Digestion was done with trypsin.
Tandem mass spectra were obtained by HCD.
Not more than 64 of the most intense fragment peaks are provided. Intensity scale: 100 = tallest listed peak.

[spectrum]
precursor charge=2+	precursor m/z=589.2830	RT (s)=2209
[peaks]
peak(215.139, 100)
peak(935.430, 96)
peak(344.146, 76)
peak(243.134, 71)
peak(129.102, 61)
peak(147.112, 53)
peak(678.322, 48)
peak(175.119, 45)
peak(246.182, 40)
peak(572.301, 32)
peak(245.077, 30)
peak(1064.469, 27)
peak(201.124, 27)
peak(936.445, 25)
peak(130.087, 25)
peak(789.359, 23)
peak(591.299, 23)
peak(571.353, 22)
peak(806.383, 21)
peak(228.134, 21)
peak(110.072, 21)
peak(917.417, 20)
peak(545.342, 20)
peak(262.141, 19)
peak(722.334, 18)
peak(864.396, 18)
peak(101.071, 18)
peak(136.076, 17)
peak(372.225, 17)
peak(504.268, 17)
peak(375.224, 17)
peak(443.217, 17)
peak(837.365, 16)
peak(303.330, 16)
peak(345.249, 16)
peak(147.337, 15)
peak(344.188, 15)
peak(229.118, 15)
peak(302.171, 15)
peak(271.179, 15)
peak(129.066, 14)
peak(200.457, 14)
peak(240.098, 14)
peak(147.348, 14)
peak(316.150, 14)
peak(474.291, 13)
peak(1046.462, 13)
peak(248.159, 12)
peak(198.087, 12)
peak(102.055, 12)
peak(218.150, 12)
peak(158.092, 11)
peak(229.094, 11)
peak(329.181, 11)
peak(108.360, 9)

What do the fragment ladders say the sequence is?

The precursor is at m/z 589.2830, its charge is 2+, and its neutral mass is 1176.551 Da.

Reading the y ions from the C-terminus, with water plus a proton (19.018) as the start:
y1 147.112: +128.094 = K
y2 262.141: +115.029 = D
y3 375.224: +113.083 = L/I
y4 504.268: +129.044 = E
y5 591.299: +87.031 = S
y6 678.322: +87.023 = S
y7 806.383: +128.061 = Q
y8 935.430: +129.047 = E
y9 1064.469: +129.039 = E
Step from the final y ion to the whole peptide (MH+): 113.09 = L/I

Matched to LEEQSSEIDK, 1176.551 Da calc. Note that the steps do not separate L from I.

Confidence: near certain
Peak labels:
101.071 imm Q
102.055 imm E
129.102 y1-H2O
130.087 y1-NH3
147.112 y1
201.124 internal ID-CO
215.139 a2
229.118 internal ID
243.134 b2
262.141 y2
344.188 a3
375.224 y3
504.268 y4
591.299 y5
678.322 y6
789.359 y7-NH3
806.383 y7
917.417 y8-H2O
935.430 y8
1046.462 y9-H2O
1064.469 y9